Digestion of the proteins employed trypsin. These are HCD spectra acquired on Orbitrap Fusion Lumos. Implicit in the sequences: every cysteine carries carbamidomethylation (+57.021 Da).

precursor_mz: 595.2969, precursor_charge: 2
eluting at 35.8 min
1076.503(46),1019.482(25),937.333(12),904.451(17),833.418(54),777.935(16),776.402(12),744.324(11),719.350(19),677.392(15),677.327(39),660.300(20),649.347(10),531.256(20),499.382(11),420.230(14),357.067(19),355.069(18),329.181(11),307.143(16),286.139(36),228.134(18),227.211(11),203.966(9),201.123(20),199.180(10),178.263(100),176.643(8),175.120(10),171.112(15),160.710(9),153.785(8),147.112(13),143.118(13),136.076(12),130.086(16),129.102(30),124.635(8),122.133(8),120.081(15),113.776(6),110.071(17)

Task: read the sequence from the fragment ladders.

For the precursor at m/z 595.2969 in charge state 2+, the neutral mass is 1188.579 Da.

y series read C-terminus first; origin at water plus a proton (19.018):
y1 147.112: +128.094 = K
y2 307.143: +160.031 = C(+57.02)
y3 420.230: +113.087 = L/I
y5 677.327: +257.097 = tentatively A + W, or C(+57.02) + P, or E + Q, order unknown
y6 776.402: +99.075 = V
y7 833.418: +57.016 = G
y8 904.451: +71.033 = A
y9 1019.482: +115.031 = D
y10 1076.503: +57.021 = G
Spacing between the final y ion and MH+: 113.08 = L/I

The b ions, taken from the N-terminus, build up from a proton (1.007):
b2 171.112: +170.105 = tentatively A + V, or G + L/I, order unknown
b3 286.139: +115.027 = D

Partial sequence: LGDAGV(257.097 Da)LCK. Leu and Ile weigh the same, so both are written L.

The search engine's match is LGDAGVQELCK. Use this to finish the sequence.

The gap of 257.097 is QE, calculated 257.101.
The whole peptide comes to 1188.581 Da, against 1188.579 measured.

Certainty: 99%
Marked peaks: [(833.418, "y7"), (1076.503, "y10"), (677.327, "y5"), (286.139, "b3"), (129.102, "y1-H2O"), (1019.482, "y9"), (531.256, "y4-H2O"), (660.300, "y5-NH3"), (228.134, "int VQ"), (904.451, "y8"), (307.143, "y2"), (130.086, "y1-NH3"), (171.112, "b2"), (420.230, "y3"), (147.112, "y1"), (143.118, "a2"), (776.402, "y6")]